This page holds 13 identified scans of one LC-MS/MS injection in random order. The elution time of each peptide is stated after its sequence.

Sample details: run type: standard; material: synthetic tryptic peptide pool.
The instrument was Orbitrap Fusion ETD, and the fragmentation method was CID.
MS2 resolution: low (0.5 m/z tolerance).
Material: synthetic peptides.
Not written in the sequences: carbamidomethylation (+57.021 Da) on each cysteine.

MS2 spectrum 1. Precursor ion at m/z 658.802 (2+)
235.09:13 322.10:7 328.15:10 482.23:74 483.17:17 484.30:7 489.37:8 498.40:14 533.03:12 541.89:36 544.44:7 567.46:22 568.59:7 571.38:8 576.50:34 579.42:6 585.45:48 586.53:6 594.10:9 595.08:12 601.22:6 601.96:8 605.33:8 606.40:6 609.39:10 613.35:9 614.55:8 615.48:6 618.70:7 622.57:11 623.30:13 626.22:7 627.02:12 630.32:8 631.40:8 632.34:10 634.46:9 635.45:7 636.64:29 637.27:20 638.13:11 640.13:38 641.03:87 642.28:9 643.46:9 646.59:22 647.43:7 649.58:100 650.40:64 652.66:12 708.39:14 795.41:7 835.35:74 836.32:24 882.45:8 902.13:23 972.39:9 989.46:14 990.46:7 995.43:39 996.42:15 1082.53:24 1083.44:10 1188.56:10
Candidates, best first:
1) KSEHPESSLSSE (confidence 99%)
Explained peaks: y2+ at 235.09, y3+ at 322.10, b3-NH3+ at 328.15, b4+ at 482.23, b4+ isotope at 483.17, b9++ at 498.40, b10++ at 541.89, b5+ at 579.42, b11++ at 585.45, y6+ at 609.39, precursor-H2O++ at 649.58, b6+ at 708.39, b7+ at 795.41, y8+ at 835.35, y8+ isotope at 836.32, b8+ at 882.45, y9+ at 972.39, b9+ at 995.43, b9+ isotope at 996.42, b10+ at 1082.53, y11+ at 1188.56
RT: 13.8 min

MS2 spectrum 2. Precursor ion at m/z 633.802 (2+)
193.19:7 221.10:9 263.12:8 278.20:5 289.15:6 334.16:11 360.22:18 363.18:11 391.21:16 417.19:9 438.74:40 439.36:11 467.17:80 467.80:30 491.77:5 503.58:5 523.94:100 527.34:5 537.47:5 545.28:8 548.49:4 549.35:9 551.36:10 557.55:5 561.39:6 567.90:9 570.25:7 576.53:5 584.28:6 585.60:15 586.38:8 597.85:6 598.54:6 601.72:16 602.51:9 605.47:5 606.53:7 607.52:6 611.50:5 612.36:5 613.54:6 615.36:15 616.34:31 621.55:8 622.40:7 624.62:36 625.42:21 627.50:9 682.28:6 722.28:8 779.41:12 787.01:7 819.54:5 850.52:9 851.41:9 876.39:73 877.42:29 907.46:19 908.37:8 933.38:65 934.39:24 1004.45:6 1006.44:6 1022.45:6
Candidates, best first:
1) GYLGPPHQGPPM(+15.99) (confidence 99%)
Explained peaks: a2+ at 193.19, b2+ at 221.10, y2+ at 263.12, b3+ at 334.16, y3+ at 360.22, a4+ at 363.18, b4+ at 391.21, y4+ at 417.19, y8++ at 438.74, y9++ at 467.17, y10++ at 523.94, y5-H2O+ at 527.34, y5+ at 545.28, b11++ at 551.36, y11++ at 605.47, precursor-H2O++ at 624.62, y6+ at 682.28, b7+ at 722.28, y7+ at 779.41, b8+ at 850.52, y8+ at 876.39, y8+ isotope at 877.42, b9+ at 907.46, b9+ isotope at 908.37, y9+ at 933.38, y9+ isotope at 934.39, b10+ at 1004.45
RT: 25.1 min

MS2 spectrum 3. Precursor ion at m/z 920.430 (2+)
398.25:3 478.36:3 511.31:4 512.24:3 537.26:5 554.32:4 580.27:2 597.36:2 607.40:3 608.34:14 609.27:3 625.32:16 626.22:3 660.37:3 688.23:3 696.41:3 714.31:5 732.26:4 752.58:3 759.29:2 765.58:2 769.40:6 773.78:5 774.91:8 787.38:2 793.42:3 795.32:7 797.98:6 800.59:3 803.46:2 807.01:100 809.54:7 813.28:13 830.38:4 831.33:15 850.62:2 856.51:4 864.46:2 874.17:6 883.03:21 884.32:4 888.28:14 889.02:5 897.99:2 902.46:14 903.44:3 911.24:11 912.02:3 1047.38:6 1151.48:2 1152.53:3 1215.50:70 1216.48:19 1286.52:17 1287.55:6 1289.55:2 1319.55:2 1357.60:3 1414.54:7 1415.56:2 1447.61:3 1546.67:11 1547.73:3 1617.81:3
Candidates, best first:
1) LNPTGAAPAGCAAHSAVAM(+15.99)G (confidence 99%)
Explained peaks: a4+ at 398.25, b6-NH3+ at 537.26, b6+ at 554.32, a7+ at 597.36, b7-H2O+ at 607.40, b7-NH3+ or y13++ at 608.34, b7+ at 625.32, b7+ isotope at 626.22, y7+ at 688.23, y8+ at 759.29, b9+ at 793.42, y18++ at 807.01, y9-NH3+ at 813.28, y9+ at 830.38, b19++ at 883.03, precursor-H2O++ at 911.24, y11+ at 1047.38, b13+ at 1152.53, y13+ at 1215.50, y13+ isotope at 1216.48, y14+ at 1286.52, y14+ isotope at 1287.55, b14+ at 1289.55, y15+ at 1357.60, y16+ at 1414.54, y16+ isotope at 1415.56, b16+ at 1447.61, b17+ at 1546.67, b17+ isotope at 1547.73, b18+ at 1617.81
RT: 24.5 min

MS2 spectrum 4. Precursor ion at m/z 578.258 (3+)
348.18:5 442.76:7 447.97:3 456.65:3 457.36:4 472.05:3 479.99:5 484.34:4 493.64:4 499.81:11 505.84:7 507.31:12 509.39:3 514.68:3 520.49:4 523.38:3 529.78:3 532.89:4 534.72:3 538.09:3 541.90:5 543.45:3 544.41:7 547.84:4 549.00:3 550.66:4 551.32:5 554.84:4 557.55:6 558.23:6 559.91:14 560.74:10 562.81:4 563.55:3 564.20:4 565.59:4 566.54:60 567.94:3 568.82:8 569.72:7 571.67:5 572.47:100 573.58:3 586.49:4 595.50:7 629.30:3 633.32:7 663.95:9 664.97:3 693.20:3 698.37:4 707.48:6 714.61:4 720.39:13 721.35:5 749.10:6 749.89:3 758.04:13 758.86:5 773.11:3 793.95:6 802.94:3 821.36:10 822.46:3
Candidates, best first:
1) SMTSHGSSHTSGVESGGK (confidence 99%)
Explained peaks: y4+ at 348.18, b10++ at 507.31, y12++ at 566.54, precursor-H2O+++ at 572.47, y7+ at 633.32, y14++ at 663.95, y8+ at 720.39, y8+ isotope at 721.35, y16++ at 758.04, y9+ at 821.36, y9+ isotope at 822.46
RT: 10.1 min

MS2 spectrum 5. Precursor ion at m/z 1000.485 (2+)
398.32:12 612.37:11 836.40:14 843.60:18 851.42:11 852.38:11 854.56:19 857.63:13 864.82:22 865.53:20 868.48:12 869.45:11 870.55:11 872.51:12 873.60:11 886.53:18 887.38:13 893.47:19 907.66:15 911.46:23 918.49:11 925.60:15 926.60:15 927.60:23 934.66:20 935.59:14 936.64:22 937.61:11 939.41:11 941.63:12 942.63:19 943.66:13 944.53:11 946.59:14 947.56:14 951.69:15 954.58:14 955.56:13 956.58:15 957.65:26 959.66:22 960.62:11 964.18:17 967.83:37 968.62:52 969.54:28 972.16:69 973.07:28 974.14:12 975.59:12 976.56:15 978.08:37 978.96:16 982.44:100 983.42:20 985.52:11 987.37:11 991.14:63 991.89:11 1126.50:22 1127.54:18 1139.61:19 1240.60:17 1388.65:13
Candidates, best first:
1) VSQMNSLEQELETIHLE (confidence 99%)
Explained peaks: y3+ at 398.32, y5+ at 612.37, y7-H2O+ at 836.40, y14++ at 843.60, y7+ at 854.56, y15++ at 907.66, precursor-H2O++ at 991.14, y10+ at 1240.60, b12+ at 1388.65
RT: 52.2 min

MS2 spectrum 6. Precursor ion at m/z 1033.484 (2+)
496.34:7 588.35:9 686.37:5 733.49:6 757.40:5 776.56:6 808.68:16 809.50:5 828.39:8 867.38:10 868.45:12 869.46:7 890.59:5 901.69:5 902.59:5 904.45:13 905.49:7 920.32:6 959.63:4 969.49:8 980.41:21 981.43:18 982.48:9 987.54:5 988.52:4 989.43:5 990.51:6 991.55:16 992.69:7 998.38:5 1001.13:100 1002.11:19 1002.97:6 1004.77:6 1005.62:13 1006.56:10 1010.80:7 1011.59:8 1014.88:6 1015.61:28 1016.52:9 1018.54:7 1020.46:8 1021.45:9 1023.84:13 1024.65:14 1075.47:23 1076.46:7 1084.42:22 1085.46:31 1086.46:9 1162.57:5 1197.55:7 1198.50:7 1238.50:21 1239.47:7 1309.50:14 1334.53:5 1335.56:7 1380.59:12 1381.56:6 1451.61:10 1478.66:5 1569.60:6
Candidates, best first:
1) M(+15.99)PIAWAAAYGNNSDGIENR (confidence 90%)
Explained peaks: y5+ at 588.35, b7+ at 757.40, b8+ at 828.39, y8+ at 904.45, y8+ isotope at 905.49, b9+ at 991.55, b9+ isotope at 992.69, y9+ at 1018.54, a10+ at 1020.46, precursor-H2O++ at 1024.65, y10+ at 1075.47, y10+ isotope at 1076.46, b11+ at 1162.57, y11+ at 1238.50, y11+ isotope at 1239.47, y12+ at 1309.50, a13+ at 1335.56, y13+ at 1380.59, y13+ isotope at 1381.56, y14+ at 1451.61, b14+ at 1478.66
RT: 43.9 min

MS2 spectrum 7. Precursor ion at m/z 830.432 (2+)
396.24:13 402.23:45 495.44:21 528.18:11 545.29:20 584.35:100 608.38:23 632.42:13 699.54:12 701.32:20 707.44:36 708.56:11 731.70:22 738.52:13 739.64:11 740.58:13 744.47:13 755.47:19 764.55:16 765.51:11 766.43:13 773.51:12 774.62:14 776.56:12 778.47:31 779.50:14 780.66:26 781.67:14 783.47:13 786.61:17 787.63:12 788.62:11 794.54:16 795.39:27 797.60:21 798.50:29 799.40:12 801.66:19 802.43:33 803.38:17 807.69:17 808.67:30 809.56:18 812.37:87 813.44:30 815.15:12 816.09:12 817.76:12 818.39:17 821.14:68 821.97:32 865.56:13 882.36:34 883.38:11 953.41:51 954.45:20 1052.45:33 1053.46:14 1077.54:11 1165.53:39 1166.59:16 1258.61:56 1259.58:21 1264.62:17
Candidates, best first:
1) PGGALVLVASYDDPGTK (confidence 99%)
Explained peaks: b5+ at 396.24, y4+ at 402.23, b7+ at 608.38, y6+ at 632.42, b8+ at 707.44, b8+ isotope at 708.56, b9+ at 778.47, b9+ isotope at 779.50, y7+ at 795.39, precursor-H2O++ at 821.14, b10+ at 865.56, y8+ at 882.36, y8+ isotope at 883.38, y9+ at 953.41, y9+ isotope at 954.45, y10+ at 1052.45, y10+ isotope at 1053.46, y11+ at 1165.53, y11+ isotope at 1166.59, b13+ at 1258.61, b13+ isotope at 1259.58, y12+ at 1264.62
RT: 43.2 min

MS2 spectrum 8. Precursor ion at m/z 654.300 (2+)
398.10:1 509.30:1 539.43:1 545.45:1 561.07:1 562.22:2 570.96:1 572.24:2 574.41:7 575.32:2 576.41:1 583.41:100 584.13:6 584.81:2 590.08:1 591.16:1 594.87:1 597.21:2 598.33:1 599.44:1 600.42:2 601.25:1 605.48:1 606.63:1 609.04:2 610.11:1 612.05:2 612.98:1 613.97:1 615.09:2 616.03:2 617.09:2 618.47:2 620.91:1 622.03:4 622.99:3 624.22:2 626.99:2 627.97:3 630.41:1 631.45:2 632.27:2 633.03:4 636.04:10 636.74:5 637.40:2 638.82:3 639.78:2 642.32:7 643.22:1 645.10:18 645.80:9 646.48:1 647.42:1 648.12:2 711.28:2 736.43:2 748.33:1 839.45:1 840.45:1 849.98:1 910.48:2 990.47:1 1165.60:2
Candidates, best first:
1) AAPGTAQSDTTCK (confidence 99%)
Explained peaks: y11++ at 583.41, precursor-H2O++ at 645.10
RT: 11.2 min

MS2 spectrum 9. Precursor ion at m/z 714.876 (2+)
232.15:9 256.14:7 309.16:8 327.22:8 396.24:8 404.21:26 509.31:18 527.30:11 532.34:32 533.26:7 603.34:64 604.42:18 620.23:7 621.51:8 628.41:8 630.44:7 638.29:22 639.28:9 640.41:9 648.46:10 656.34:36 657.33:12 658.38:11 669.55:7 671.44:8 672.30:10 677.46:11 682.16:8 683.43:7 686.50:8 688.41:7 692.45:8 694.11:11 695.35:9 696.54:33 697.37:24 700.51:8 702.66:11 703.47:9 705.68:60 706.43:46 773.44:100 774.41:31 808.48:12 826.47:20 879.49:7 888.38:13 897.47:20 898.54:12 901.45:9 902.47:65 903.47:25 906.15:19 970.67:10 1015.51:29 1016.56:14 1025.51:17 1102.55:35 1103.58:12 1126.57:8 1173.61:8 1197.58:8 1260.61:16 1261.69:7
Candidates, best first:
1) PASASLEGLAQTAGR (confidence 99%)
Explained peaks: y2+ at 232.15, b3+ at 256.14, b4-H2O+ at 309.16, b4+ at 327.22, b5-H2O+ at 396.24, y4+ at 404.21, b6-H2O+ at 509.31, b6+ at 527.30, y5+ at 532.34, y5+ isotope at 533.26, y6+ at 603.34, y6+ isotope at 604.42, b7-H2O+ at 638.29, b7-H2O+ isotope at 639.28, b7+ at 656.34, b7+ isotope at 657.33, precursor-H2O++ at 705.68, y8+ at 773.44, y8+ isotope at 774.41, b9-H2O+ at 808.48, b9+ at 826.47, b10-H2O+ at 879.49, b10+ at 897.47, b10+ isotope at 898.54, y9+ at 902.47, y9+ isotope at 903.47, y10+ at 1015.51, y10+ isotope at 1016.56, b11+ at 1025.51, y11+ at 1102.55, y11+ isotope at 1103.58, b12+ at 1126.57, y12+ at 1173.61, b13+ at 1197.58, y13+ at 1260.61, y13+ isotope at 1261.69
RT: 33.6 min

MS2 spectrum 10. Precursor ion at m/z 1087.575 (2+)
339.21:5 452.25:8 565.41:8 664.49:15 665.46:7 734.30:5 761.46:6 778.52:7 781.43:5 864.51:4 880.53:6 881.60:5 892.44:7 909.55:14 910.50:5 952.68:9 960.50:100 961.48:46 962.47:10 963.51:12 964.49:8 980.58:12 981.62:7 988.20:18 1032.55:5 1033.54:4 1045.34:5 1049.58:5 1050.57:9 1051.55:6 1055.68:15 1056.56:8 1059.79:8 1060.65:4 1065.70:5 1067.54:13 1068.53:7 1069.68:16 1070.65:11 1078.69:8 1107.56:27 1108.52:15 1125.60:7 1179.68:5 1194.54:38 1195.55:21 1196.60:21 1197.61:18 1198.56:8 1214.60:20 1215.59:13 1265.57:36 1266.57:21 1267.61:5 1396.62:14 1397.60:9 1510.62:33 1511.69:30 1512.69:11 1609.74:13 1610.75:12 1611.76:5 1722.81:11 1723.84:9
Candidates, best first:
1) PQLILVNMASFPECTAAAIK (confidence 99%)
Explained peaks: b3+ at 339.21, b4+ at 452.25, b5+ at 565.41, b6+ at 664.49, b6+ isotope at 665.46, y7+ at 734.30, b7-NH3+ at 761.46, b7+ at 778.52, b8-NH3+ at 892.44, b8+ at 909.55, b8+ isotope at 910.50, a9+ at 952.68, y9+ at 960.50, y9+ isotope at 961.48, b9-NH3+ at 963.51, b9-NH3+ isotope at 964.49, b9+ at 980.58, b9+ isotope at 981.62, b10-H2O+ at 1049.58, b10-NH3+ at 1050.57, b10-NH3+ isotope at 1051.55, b10+ at 1067.54, b10+ isotope at 1068.53, precursor-H2O++ at 1078.69, y10+ at 1107.56, y10+ isotope at 1108.52, y11+ at 1194.54, y11+ isotope at 1195.55, b11+ at 1214.60, b11+ isotope at 1215.59, y12+ at 1265.57, y12+ isotope at 1266.57, y13+ at 1396.62, y13+ isotope at 1397.60, y14+ at 1510.62, y14+ isotope at 1511.69, y15+ at 1609.74, y15+ isotope at 1610.75, y16+ at 1722.81, y16+ isotope at 1723.84
RT: 53.0 min

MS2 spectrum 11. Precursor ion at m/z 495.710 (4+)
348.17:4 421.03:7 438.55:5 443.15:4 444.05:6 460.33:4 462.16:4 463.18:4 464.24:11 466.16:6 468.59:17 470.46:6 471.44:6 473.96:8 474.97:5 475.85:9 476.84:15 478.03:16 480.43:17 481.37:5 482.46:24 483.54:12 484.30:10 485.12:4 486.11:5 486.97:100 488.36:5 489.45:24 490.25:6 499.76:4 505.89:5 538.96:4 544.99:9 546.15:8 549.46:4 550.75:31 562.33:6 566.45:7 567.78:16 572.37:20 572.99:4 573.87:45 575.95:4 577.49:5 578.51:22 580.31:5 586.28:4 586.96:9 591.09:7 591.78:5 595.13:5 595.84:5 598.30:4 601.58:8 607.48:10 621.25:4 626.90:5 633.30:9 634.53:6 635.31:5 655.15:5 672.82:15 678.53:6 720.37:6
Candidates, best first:
1) CSSMTSHGSSHTSGVESGGK (confidence 99%)
Explained peaks: y4+ at 348.17, b4+ at 466.16, b17+++ at 573.87, y18+++ at 578.51, y19+++ at 607.48, y7+ at 633.30, y8+ at 720.37
RT: 10.8 min

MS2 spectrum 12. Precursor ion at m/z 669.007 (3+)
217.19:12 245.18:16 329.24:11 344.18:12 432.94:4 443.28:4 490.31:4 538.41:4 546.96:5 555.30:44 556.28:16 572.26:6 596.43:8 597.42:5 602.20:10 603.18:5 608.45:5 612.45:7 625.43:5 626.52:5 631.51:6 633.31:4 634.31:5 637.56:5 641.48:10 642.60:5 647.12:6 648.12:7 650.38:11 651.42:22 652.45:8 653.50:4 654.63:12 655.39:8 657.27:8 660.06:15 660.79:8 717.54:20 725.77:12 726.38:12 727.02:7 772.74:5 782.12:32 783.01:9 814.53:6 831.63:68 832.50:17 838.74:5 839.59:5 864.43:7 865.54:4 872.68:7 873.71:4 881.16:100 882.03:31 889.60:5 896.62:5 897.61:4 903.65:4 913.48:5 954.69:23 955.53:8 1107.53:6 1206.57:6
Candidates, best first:
1) PFVVELEVLDGHDPEPGR (confidence 99%)
Explained peaks: a2+ at 217.19, b2+ at 245.18, y3+ at 329.24, b3+ at 344.18, b4+ at 443.28, y9++ at 490.31, y10++ at 546.96, y5+ at 555.30, y5+ isotope at 556.28, b5+ at 572.26, y11++ at 596.43, y12++ at 660.79, y13++ at 717.54, b13++ at 725.77, y14++ at 782.12, b7+ at 814.53, y15++ at 831.63, y8+ at 864.43, y8+ isotope at 865.54, y16++ at 881.16, b8+ at 913.48, y17++ at 954.69
RT: 46.2 min

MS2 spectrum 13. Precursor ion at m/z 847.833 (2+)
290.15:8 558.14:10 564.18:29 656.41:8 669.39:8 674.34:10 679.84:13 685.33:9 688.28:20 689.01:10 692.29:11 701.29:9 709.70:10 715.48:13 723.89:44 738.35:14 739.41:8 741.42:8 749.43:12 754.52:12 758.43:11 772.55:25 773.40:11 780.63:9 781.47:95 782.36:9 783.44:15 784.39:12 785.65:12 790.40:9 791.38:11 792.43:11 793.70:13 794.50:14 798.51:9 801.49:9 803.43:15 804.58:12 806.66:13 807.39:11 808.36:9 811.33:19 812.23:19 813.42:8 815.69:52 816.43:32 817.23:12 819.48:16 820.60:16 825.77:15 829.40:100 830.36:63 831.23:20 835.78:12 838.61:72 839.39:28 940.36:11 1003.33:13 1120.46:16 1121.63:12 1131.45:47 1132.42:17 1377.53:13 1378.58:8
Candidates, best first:
1) WMEQYQHQPM(+15.99)ADD (confidence 99%)
Explained peaks: a2+ at 290.15, b4-NH3+ at 558.14, y5+ at 564.18, y6+ at 692.29, b11++ at 723.89, b5+ at 738.35, b5+ isotope at 739.41, b12++ at 781.47, y7-H2O+ at 811.33, y7+ at 829.40, y7+ isotope at 830.36, precursor-H2O++ at 838.61, y8-NH3+ at 940.36, b7+ at 1003.33, y9+ at 1120.46, y9+ isotope at 1121.63, b8+ at 1131.45, b8+ isotope at 1132.42, y11+ at 1377.53, y11+ isotope at 1378.58
RT: 26.5 min